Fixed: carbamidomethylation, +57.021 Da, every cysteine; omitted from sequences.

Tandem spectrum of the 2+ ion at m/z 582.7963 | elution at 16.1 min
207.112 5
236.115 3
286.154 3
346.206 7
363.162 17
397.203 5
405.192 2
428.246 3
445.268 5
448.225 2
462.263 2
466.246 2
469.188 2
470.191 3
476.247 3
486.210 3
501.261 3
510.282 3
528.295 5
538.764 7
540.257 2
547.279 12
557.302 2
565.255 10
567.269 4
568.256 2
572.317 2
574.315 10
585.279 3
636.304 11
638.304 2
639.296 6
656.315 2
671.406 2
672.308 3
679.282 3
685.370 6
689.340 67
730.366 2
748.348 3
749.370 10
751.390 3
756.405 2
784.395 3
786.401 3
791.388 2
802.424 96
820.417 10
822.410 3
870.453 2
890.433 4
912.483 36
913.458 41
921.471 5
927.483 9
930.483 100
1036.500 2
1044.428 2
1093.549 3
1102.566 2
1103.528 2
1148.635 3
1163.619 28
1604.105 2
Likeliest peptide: AYQIDEVAQK
How sure: 99%
Bond coverage: 7 of 9 | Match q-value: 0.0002 | From protein: Cytochrome b-c1 complex subunit 2, mitochondrial (PDIGIT_LOCUS4020, A0A9W4U9T1) | Location: 408-417 | Taxon: Periconia digitata | Precursor neutral mass: 1163.578 Da
What each peak is: y3 +AQK (346.206), y4 +V (445.268), y5 +E (574.315), y6 +D (689.340), y7 +I (802.424), y8 +Q (930.483), y9 +Y (1093.549), y9^2+ (547.279), b3 +AYQ (363.162), b4 +I (476.247), y4-17 (428.246), y6-17 (672.308), y8-18 (912.483), y8-17 (913.458), y9-17^2+ (538.764), a2 (207.112)

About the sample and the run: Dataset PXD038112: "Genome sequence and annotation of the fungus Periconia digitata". The sample material stems from Periconia digitata. Proteins were proteolysed with trypsin. The data come from timsTOF Pro.